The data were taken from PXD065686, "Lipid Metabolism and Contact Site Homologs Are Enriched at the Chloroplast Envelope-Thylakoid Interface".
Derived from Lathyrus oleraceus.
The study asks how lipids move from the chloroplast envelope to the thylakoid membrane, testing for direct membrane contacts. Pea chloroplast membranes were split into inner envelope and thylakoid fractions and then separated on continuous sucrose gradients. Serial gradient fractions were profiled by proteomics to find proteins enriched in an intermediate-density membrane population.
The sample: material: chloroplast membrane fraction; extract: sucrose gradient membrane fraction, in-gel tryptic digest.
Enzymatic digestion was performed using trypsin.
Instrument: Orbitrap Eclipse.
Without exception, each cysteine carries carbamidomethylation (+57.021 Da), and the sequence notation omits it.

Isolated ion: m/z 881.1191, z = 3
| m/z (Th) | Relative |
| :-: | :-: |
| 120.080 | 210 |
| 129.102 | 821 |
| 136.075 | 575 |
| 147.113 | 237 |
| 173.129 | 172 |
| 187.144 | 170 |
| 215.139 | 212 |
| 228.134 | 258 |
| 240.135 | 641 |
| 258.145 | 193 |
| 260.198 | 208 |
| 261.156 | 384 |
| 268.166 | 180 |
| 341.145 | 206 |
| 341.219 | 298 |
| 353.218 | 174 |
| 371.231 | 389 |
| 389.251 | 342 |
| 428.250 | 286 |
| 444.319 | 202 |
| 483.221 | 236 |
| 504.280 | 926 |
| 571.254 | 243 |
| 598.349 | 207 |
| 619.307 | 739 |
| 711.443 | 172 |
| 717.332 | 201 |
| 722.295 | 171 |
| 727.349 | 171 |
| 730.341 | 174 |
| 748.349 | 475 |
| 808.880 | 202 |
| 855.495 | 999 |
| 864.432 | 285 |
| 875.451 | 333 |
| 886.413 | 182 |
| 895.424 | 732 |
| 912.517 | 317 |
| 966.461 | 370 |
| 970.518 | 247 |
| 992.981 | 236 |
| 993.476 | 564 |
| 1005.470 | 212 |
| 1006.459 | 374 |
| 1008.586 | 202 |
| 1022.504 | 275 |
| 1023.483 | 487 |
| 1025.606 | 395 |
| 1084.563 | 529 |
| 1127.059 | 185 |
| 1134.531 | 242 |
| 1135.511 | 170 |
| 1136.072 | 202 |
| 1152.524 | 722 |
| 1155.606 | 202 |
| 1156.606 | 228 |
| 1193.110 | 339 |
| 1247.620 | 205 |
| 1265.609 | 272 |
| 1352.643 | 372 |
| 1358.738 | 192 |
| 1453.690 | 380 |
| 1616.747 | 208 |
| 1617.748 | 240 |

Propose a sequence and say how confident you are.
1) EKLNLINSIYTSLEQFEN[Deamidated]DKNK, 99%

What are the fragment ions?
F immonium 120.080; y1-H2O 129.102; Y immonium 136.075; y1 147.113; int LN 228.134; b2-H2O 240.135; b2 258.145; y2 261.156; int LNL 341.219; b3-H2O 353.218; b3 371.231; y3 389.251; int LINS 428.250; y4 504.280; y5 619.307; b6 711.443; y12++ 727.349; y6-H2O 730.341; y6 748.349; y13++ 808.880; precursor-NH3+++ 875.451; y7 895.424; b8 912.517; y8-H2O 1005.470; y8-NH3 1006.459; b9-NH3 1008.586; y17++ 1022.504; y8 1023.483; b9 1025.606; b19++ 1127.059; y9-NH3 1135.511; y19++ 1136.072; y9 1152.524; y10 1265.609; y11 1352.643; b12-H2O 1358.738; y12 1453.690; y13 1616.747; y13 iso1 1617.748